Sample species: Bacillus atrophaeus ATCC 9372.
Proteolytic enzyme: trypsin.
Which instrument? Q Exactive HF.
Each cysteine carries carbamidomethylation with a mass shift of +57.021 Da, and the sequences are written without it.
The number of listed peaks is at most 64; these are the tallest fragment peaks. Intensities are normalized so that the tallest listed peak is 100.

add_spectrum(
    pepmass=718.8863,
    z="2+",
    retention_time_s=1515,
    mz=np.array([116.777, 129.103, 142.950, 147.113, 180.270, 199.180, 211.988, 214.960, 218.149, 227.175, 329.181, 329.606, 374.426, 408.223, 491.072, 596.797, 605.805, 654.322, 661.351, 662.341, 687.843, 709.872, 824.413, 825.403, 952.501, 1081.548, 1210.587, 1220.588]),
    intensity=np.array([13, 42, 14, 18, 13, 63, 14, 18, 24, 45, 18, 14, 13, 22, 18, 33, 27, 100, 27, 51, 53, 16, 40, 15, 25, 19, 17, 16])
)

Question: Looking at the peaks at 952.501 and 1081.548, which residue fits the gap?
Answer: Observed difference: 129.047. Matching residue: glutamate (E). Residue mass: 129.043.

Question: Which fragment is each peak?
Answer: a2 = 199.18, y11++ = 662.34, b2 = 227.18, y1-H2O = 129.10, y7 = 824.41, y10-H2O++ = 596.80, y6 = 661.35, y10++ = 605.81, y8 = 952.50, y2 = 218.15, b7-H2O++ = 408.22, y9 = 1081.55, y3-H2O = 329.18, y1 = 147.11, y10 = 1210.59, precursor-H2O++ = 709.87

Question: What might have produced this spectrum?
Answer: LLEEKYGKEEAK
How sure: 0.99

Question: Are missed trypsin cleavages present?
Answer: Yes, 2; the enzyme did not cut after K5 and K8.

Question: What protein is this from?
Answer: Glucose-6-phosphate isomerase (pgi, A0ABM5M0D8), residues 161 to 172.